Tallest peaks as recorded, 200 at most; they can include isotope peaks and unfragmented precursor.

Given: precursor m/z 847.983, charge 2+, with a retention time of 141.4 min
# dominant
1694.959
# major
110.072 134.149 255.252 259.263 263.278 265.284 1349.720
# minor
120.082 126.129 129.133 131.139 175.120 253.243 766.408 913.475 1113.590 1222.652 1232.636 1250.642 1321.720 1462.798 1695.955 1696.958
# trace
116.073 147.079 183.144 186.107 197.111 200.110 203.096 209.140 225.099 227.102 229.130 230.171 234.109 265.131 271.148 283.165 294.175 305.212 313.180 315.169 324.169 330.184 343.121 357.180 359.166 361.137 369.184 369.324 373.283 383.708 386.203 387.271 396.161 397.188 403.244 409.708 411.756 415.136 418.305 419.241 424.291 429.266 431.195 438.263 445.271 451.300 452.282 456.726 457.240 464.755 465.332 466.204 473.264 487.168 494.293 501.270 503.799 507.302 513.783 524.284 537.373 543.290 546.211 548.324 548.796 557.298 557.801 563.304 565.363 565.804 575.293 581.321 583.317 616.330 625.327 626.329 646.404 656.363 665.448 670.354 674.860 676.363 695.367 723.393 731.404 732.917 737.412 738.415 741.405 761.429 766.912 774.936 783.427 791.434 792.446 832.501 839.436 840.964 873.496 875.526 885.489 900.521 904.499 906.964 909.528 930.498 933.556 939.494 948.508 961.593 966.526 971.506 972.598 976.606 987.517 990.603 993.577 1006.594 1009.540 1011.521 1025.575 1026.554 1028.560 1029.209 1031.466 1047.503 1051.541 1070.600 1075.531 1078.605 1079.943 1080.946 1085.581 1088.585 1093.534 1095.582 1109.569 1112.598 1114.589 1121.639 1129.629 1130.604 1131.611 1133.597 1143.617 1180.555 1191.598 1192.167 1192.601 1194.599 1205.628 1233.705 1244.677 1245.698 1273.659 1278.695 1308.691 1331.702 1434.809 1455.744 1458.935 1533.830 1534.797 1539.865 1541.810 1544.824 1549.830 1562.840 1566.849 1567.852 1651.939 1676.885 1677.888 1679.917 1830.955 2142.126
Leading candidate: (tmtpro)-FIPEITTSDVLR
Estimated probability: 90%
Mods: a TMTpro tag on the N-terminus
Intensity explained: 40%
Cleavages seen: 6 of 11
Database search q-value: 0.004
Species: Cricetulus griseus
Stretches of unproven order: P3-E4, T6-D9, V10-L11
Fragment matches:
175.120 → y(1)
387.271 → y(3)
791.434 → y(7)
904.499 → y(8)
1130.604 → y(10)
565.804 → y(10)^2
452.282 → b(1)
565.363 → b(2)
1308.691 → b(9)
1112.598 → y(10)-H2O
1113.590 → y(10)-NH3
557.298 → y(10)-NH3^2
424.291 → a(1)
537.373 → a(2)
1694.959 → parent
120.082 → immonium F
305.212 → intact tag
126.129 → reporter ion
129.133 → reporter ion
131.139 → reporter ion
134.149 → reporter ion
557.801 → y(10)-NH3^2 isotope
1114.589 → y(10)-NH3 isotope
1131.611 → y(10) isotope
1695.955 → parent isotope
1696.958 → parent 2nd isotope

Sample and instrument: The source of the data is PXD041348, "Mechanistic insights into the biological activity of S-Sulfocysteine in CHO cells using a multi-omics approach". In terms of species, the sample is from Cricetulus griseus. Experimental condition: run type: fraction series; strain: CHO-K1 GS; material: cells; extract: tryptic peptides, high pH reversed-phase fraction; fraction: fraction 3. Enzyme used for proteolysis: trypsin. Data were collected on timsTOF Pro.